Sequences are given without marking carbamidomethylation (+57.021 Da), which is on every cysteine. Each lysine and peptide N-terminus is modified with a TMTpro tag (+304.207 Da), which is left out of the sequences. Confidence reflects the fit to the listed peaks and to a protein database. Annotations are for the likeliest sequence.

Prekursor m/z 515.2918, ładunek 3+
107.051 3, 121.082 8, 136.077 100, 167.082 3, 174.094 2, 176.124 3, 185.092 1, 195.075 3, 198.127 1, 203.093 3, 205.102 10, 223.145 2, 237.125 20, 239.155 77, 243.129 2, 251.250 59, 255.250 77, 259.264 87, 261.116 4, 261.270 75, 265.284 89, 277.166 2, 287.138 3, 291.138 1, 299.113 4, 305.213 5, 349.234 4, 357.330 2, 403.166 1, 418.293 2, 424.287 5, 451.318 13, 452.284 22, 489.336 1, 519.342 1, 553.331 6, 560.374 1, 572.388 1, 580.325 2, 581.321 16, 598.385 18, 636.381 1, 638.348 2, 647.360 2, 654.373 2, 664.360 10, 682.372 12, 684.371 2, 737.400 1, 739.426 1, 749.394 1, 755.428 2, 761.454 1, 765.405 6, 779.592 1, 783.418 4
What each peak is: immonium Y 136.077, intact tag 305.213, a1 424.287, y1 451.318, b1 452.284, a2 553.331, b2 581.321, y2 598.385, a3 654.373, b3-H2O 664.360, b3 682.372, a4 755.428, y3 761.454, b4-H2O 765.405, b4 783.418
Proposed sequence: FETTYFK
Confidence: 99%
Modified residues: only the fixed ones
Matched intensity: 28%
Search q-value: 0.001

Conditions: The sample under study is from Cricetulus griseus. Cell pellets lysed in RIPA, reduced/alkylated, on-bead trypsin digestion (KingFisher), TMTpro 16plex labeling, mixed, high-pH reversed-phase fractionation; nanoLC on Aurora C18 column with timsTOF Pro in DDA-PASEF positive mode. Recorded for this sample: run type: fraction series; strain: CHO-K1 GS; material: cells; extract: tryptic peptides, high pH reversed-phase fraction; fraction: fraction 3. The proteins underwent trypsin digestion. Which instrument? timsTOF Pro.